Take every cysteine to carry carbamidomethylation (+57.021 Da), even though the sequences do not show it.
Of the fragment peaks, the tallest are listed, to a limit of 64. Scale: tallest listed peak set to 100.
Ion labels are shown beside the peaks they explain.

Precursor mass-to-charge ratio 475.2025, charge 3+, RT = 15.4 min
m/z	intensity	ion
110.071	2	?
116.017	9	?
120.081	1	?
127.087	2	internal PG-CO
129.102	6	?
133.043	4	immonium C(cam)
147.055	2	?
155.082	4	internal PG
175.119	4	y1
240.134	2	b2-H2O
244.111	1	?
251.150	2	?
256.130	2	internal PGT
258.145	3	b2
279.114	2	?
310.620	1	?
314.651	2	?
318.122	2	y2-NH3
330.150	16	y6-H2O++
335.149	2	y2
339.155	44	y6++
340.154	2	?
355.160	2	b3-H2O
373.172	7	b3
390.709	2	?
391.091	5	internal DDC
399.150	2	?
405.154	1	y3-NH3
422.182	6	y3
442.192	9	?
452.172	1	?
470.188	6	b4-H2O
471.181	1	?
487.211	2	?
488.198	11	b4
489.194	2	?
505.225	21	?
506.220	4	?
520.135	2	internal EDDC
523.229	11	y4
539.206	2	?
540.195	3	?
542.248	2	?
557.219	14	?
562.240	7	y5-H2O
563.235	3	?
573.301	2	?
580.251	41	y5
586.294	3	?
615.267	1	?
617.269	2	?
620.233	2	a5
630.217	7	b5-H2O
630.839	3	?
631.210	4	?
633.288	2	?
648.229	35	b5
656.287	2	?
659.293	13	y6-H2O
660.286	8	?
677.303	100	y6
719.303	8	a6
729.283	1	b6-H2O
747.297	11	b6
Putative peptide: KEDDCVPGTSCR [high]
Chemical formula: C54H90N18O23S2; Calculated monoisotopic mass: 1422.5868 Da; Backbone bonds with an ion: 10 of 11; Precursor neutral mass: 1422.586 Da; Order not shown by the fragments: K1-E2

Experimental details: Fragmentation = HCD. The peptides are synthetic standards.